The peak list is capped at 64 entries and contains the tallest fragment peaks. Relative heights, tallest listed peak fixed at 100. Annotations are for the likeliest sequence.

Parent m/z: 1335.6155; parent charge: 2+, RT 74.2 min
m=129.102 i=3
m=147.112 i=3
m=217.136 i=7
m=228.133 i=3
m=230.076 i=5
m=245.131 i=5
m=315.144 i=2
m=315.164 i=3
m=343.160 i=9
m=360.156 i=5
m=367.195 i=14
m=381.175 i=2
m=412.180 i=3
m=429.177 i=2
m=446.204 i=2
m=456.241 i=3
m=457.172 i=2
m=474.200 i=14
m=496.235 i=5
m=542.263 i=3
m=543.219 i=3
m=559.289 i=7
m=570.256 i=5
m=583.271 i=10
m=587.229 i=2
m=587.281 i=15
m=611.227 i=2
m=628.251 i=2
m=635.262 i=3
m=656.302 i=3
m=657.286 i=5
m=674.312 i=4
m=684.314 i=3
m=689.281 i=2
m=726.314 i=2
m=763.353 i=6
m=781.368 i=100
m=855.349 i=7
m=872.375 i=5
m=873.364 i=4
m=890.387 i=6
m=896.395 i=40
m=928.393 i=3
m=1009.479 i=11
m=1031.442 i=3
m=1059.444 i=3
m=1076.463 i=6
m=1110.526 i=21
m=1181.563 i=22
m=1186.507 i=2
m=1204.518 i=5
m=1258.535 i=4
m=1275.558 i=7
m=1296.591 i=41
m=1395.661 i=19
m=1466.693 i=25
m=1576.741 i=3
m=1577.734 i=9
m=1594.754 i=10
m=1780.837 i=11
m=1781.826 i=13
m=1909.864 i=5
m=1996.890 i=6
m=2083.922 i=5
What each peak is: y1 = 147.112, y3 = 367.195, y4 = 496.235, y5 = 583.271, y6 = 684.314, y7 = 781.368, y8 = 896.395, y9 = 1009.479, y10 = 1110.526, y11 = 1181.563, y12 = 1296.591, y13 = 1395.661, y14 = 1466.693, y15 = 1594.754, y16 = 1780.837, y17 = 1909.864, y18 = 1996.890, y19 = 2083.922, b2 = 245.131, b3 = 360.156, b4 = 474.200, b5 = 587.281, b6 = 674.312, b8 = 890.387, b9 = 1076.463, b10 = 1204.518, b11 = 1275.558, y1-H2O = 129.102, y7-H2O = 763.353, y15-H2O = 1576.741, y15-NH3 = 1577.734, b4-NH3 = 457.172, b5-NH3 = 570.256, b6-H2O = 656.302, b6-NH3 = 657.286, b8-H2O = 872.375, b8-NH3 = 873.364, b9-NH3 = 1059.444, b10-H2O = 1186.507, b11-NH3 = 1258.535, a2 = 217.136, a4 = 446.204, a5 = 559.289, internal NL = 228.133, internal DN = 230.076, internal WQ = 315.144, internal NLS = 315.164, internal IDN = 343.160, internal IDNL = 456.241, internal PTSEGY = 635.262, y16 13C = 1781.826
Putative peptide: MIDNLSSEWQAVDATIDPTSEGYK (confidence 0.99)
Elemental formula: C115H176N28O43S | Theoretical neutral mass: 2669.2167 Da | Precursor mass error: -0.1 ppm | Intensity explained: 93% | Backbone bonds with an ion: 21 of 23 | Measured neutral mass: 2669.216 Da | Peptide ends: one end was not made by the enzyme

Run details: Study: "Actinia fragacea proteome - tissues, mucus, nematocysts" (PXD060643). The biological source of the sample is Actinia fragacea. Recorded for this sample: extract: SDT buffer protein extract, trypsin digest. Protein digestion was performed with trypsin. Measured on Q Exactive HF.